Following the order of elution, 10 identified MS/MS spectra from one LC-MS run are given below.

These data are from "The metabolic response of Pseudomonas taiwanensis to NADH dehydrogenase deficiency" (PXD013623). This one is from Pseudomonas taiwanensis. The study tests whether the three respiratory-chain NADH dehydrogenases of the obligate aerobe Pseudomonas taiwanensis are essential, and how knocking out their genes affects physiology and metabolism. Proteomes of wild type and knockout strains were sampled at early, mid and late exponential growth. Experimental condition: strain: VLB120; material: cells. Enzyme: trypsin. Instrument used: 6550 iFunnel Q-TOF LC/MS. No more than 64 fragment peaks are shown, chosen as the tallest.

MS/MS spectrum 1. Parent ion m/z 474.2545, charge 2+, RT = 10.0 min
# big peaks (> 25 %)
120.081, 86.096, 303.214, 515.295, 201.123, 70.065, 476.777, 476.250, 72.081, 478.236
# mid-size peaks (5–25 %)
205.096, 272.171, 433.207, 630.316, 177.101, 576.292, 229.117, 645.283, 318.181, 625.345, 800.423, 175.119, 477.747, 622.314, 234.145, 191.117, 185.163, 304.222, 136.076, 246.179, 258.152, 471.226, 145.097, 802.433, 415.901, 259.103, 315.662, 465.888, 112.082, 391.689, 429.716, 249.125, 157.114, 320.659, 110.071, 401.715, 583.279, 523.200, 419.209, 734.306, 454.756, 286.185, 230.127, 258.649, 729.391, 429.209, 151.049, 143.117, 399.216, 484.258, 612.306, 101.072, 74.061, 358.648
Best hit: FGIDPDKR [90%]
Assignments: imm. P (70.065); imm. L/I (86.096); imm. F (120.081); y1 (175.119); a2 (177.101); ID-CO internal (201.123); b2 (205.096); ID internal (229.117); y4(2+) (258.152); y2-NH3 (286.185); y2 (303.214); y5(2+) (315.662); b3 (318.181); b4 (433.207); y4 (515.295); y5-H2O (612.306); y5 (630.316); b6 (645.283); y7 (800.423)

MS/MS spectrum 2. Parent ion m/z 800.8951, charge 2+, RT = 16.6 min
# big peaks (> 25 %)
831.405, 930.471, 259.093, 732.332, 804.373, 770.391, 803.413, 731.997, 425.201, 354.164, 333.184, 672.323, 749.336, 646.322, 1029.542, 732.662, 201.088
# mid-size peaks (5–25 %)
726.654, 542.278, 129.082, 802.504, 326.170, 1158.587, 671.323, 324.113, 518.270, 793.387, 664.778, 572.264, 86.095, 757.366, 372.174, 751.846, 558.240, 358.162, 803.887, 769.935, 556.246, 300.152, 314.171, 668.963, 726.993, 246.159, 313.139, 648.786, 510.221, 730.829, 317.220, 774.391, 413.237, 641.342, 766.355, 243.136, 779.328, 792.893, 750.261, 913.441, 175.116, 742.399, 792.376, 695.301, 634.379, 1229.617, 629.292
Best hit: EELAEVVGQQNASAR [99%]
Assignments: imm. L/I (86.095); y1 (175.116); AE internal (201.088); y2 (246.159); b2 (259.093); ELA internal (314.171); y3 (333.184); b3-H2O (354.164); b3 (372.174); LAEV internal (413.237); b4-H2O (425.201); y5 (518.270); b5 (572.264); y6-NH3 (629.292); y6 (646.322); b6 (671.323); a7 (742.399); y7-NH3 (757.366); b7 (770.391); y7 (774.391); parent-NH3(2+) (792.376); y8 (831.405); y9-NH3 (913.441); y9 (930.471); y10 (1029.542); y11 (1158.587); y12 (1229.617)

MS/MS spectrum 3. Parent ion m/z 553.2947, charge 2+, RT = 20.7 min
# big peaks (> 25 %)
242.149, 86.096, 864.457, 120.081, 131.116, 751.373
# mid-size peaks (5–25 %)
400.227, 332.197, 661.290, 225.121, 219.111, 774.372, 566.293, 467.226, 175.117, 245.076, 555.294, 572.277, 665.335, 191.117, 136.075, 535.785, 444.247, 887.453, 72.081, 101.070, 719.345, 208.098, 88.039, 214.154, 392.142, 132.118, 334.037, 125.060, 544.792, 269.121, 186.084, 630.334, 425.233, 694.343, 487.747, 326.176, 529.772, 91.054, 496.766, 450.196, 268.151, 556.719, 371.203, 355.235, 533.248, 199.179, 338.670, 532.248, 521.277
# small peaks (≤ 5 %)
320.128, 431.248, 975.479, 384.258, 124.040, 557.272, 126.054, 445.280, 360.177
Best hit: LQLGQVYER [90%]
Assignments: imm. V (72.081); imm. L/I (86.096); imm. Q (101.070); imm. Y (136.075); y1 (175.117); a2 (214.154); b2-NH3 (225.121); b2 (242.149); y5-H2O(2+) (338.670); b3 (355.235); y3-NH3 (450.196); y3 (467.226); y8-H2O(2+) (487.747); y8(2+) (496.766); parent-NH3(2+) (544.792); y4 (566.293); y5 (694.343); y6 (751.373); y7 (864.457); y8-NH3 (975.479)

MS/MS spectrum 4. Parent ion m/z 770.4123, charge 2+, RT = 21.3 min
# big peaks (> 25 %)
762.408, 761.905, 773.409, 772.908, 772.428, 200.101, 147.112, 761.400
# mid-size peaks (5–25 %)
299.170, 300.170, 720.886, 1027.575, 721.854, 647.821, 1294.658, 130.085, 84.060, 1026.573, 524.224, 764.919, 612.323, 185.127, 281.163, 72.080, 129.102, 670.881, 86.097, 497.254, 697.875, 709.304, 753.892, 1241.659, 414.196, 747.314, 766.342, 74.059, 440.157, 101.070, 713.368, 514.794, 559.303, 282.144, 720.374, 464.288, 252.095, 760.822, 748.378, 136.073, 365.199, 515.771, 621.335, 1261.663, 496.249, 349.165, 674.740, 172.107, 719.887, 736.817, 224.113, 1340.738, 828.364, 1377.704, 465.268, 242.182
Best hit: QAVTNPHNTLFAVK [99%]
Assignments: imm. V (72.080); imm. T (74.059); imm. L/I (86.097); a1 (101.070); y1-H2O (129.102); y1-NH3 (130.085); y1 (147.112); a2 (172.107); b2 (200.101); b3-H2O (281.163); b3-NH3 (282.144); b3 (299.170); NPH internal (349.165); y4 (464.288); y8(2+) (465.268); b5-H2O (496.249); b11(2+) (612.323); y11(2+) (621.335); b12(2+) (647.821); y12(2+) (670.881); y13-NH3(2+) (697.875); b7 (748.378); parent-H2O(2+) (761.400); parent-NH3(2+) (761.905); parent-NH3(2+) M+1 (762.408); y9 (1026.573); y9 M+1 (1027.575); y11 (1241.659); b12 (1294.658); y12 (1340.738)

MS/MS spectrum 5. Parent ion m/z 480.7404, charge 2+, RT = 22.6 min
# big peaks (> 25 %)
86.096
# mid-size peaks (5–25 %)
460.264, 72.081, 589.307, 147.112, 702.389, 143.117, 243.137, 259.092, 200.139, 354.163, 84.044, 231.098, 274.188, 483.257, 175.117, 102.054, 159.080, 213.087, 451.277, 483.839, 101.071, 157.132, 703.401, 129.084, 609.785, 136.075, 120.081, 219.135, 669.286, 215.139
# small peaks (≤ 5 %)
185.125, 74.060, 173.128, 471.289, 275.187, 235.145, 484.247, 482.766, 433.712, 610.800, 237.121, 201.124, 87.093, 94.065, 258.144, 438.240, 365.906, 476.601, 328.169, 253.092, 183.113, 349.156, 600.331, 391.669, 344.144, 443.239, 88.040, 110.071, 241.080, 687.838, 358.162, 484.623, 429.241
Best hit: EELEWVR [98%]
Assignments: imm. V (72.081); imm. E-H2O (84.044); imm. L/I (86.096); a1 (102.054); y1 (175.117); a2 (231.098); b2-H2O (241.080); b2 (259.092); y2 (274.188); b3-H2O (354.163); y3-NH3 (443.239); y3 (460.264); y4 (589.307); b5-H2O (669.286); y5 (702.389)

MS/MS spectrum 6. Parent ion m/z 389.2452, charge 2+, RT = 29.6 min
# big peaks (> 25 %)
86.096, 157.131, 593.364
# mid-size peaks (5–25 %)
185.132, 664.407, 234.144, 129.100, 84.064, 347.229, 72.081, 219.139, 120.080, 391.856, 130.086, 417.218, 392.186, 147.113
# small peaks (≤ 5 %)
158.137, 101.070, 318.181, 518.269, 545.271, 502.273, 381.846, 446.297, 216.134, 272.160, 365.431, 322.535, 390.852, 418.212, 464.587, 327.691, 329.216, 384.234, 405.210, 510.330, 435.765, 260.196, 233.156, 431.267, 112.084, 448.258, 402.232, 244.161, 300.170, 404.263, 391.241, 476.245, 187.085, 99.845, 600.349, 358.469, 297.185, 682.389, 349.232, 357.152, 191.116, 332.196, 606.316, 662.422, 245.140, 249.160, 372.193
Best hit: LAFVLSK [99%]
Assignments: imm. V (72.081); imm. L/I (86.096); imm. F (120.080); y1-NH3 (130.086); y1 (147.113); a2 (157.131); y2-H2O (216.134); y2 (234.144); y5(2+) (297.185); AFV internal (318.181); y3-H2O (329.216); b3 (332.196); y3 (347.229); b4 (431.267); y4 (446.297); y5 (593.364); y6 (664.407)

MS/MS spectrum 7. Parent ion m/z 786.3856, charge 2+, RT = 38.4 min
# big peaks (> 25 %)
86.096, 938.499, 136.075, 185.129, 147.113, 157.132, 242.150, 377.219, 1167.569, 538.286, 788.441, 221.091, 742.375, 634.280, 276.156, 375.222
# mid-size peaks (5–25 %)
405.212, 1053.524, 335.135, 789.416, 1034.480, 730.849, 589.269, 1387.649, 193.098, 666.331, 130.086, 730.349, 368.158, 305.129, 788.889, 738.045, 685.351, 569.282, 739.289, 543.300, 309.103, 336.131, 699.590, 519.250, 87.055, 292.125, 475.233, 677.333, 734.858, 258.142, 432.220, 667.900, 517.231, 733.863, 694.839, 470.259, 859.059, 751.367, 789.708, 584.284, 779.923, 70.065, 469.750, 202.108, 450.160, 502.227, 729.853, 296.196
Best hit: IAGYNDPVGFYVEK [99%]
Assignments: imm. P (70.065); imm. L/I (86.096); imm. N (87.055); y1-NH3 (130.086); imm. Y (136.075); y1 (147.113); a2 (157.132); b2 (185.129); GY-CO internal (193.098); GY internal (221.091); b3 (242.150); y2-H2O (258.142); y2 (276.156); GYN internal (335.135); GFY internal (368.158); y3 (375.222); a4 (377.219); b4 (405.212); GYND internal (450.160); y8(2+) (469.750); b5-NH3 (502.227); b5 (519.250); y4 (538.286); y10(2+) (584.284); b6 (634.280); y5 (685.351); y13(2+) (729.853); y6 (742.375); y8 (938.499); b10 (1034.480); y9 (1053.524); y10 (1167.569); y12 (1387.649)

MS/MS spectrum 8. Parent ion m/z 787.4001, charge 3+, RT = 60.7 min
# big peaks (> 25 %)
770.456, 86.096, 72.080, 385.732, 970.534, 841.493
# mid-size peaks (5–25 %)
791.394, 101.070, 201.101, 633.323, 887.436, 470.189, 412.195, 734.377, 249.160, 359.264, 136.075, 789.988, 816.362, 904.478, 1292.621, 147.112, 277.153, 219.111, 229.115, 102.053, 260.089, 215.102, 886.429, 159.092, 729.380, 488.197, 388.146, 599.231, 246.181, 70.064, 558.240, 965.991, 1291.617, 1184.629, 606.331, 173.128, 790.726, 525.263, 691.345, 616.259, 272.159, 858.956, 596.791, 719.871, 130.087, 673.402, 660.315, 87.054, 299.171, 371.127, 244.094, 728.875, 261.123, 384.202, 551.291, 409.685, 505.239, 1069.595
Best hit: LYNELTGIQSGDVEAPAGWIVK [99%]
Assignments: imm. P (70.064); imm. V (72.080); imm. L/I (86.096); imm. N (87.054); imm. Q (101.070); imm. E (102.053); y1-NH3 (130.087); imm. Y (136.075); y1 (147.112); imm. W (159.092); DV internal (215.102); NE internal (244.094); y2 (246.181); a2 (249.160); SGD internal (260.089); LTG internal (272.159); b2 (277.153); GIQ internal (299.171); y3 (359.264); y7(2+) (385.732); QSGD internal (388.146); PAGW internal (412.195); b5 (633.323); y6 (673.402); y14-H2O(2+) (719.871); y14(2+) (728.875); y14(2+) M+1 (729.380); b6 (734.377); y7 (770.456); b7 (791.394); y8 (841.493); b8 (904.478); y9 (970.534); y10 (1069.595); y11 (1184.629); b12 (1291.617); b12 M+1 (1292.621)

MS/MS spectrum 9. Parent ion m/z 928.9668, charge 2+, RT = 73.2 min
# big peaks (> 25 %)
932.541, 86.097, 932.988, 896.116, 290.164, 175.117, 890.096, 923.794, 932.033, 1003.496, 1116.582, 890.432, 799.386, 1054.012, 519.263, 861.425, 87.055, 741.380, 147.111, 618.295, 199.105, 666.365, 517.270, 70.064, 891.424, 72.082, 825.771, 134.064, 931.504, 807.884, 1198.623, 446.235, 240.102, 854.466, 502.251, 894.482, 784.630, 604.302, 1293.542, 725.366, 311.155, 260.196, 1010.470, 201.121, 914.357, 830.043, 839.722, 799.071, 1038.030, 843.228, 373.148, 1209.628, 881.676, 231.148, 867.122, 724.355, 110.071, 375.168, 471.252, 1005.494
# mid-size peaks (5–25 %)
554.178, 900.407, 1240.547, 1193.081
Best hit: GEVNELVLAAAC[+57.0215]IAGVDR [90%]
Assignments: imm. V (72.082); imm. L/I (86.097); imm. N (87.055); y1 (175.117); y4 (446.235); y10(2+) (502.251); y5 (517.270); b7-NH3 (724.355); b7 (741.380); b8 (854.466); y8 (861.425); y10 (1003.496); y11 (1116.582); y12-NH3 (1198.623)

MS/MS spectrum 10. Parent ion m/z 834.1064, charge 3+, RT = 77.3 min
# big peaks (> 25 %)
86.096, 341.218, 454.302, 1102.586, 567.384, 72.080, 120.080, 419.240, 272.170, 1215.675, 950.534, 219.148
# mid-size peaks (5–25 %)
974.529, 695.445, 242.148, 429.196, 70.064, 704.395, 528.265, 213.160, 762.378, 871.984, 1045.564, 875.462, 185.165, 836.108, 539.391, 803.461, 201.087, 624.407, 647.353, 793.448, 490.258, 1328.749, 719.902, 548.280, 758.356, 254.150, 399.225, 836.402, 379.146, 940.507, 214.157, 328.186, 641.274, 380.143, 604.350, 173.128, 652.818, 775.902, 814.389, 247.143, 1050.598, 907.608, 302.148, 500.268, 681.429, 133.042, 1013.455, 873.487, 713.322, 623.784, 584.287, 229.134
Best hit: AEVEVTEPTGPDLLVFVTLNQTK [90%]
Assignments: imm. P (70.064); imm. V (72.080); imm. L/I (86.096); imm. F (120.080); b2 (201.087); VEV internal (328.186); b4 (429.196); y4 (490.258); a5 (500.268); b5 (528.265); y6 (704.395); b7 (758.356); y7 (803.461); y16(2+) (871.984); y8 (950.534)
Likely co-fragmented peptide: IVQIIGAVIDVEFPR, charge 2, m/z 834.98; its peaks: b2 (213.160); y2 (272.170); b3 (341.218); y3 (419.240); b4 (454.302); y4 (548.280); b5 (567.384); b6 (624.407); y5 (647.353); b7 (695.445); y6 (762.378); y7 (875.462); y8 (974.529); y9 (1045.564); y10 (1102.586); y11 (1215.675); y12 (1328.749)